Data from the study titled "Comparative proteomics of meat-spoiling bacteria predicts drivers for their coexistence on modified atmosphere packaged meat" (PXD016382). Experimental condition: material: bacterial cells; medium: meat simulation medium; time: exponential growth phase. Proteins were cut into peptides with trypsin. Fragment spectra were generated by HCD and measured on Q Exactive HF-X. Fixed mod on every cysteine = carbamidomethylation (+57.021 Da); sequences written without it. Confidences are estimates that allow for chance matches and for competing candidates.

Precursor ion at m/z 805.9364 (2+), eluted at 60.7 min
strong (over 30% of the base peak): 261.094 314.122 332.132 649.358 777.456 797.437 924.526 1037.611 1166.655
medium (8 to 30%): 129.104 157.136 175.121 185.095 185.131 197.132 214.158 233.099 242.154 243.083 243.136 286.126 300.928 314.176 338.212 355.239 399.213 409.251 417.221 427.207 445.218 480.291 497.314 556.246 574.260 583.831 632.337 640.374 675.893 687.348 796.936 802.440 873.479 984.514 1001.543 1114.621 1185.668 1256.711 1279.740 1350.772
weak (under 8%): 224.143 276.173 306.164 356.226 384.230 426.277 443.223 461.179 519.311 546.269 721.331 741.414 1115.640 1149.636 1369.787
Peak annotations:
y1	175.121
y2	306.164
y5	649.358
y6	777.456
y7	924.526
y8	1037.611
y8++	519.311
y9	1166.655
y9++	583.831
y10	1279.740
y10++	640.374
y11	1350.772
y11++	675.893
y12++	741.414
b2	261.094
b3	332.132
b4	445.218
b5	574.260
b6	687.348
y5-NH3	632.337
y9-NH3	1149.636
b2-H2O	243.083
b3-H2O	314.122
b4-H2O	427.207
b5-H2O	556.246
a2	233.099
a4	417.221
a5	546.269
prec-H2O++	796.936
int AI-CO	157.136
int AI	185.131
int IE	243.136
int FK	276.173
int AIE	314.176
prec-H2O++ M+1	797.437
Assignment: EMAIELFKPFVMR
Match probability: 0.99
Could also be: none in contention
PTMs: none | Elemental formula: C75H119N17O18S2 | Theoretical neutral mass: 1609.8360 Da | Species: Brochothrix thermosphacta | Precursor neutral mass: 1609.858 Da | Order not shown by the fragments: P9-V11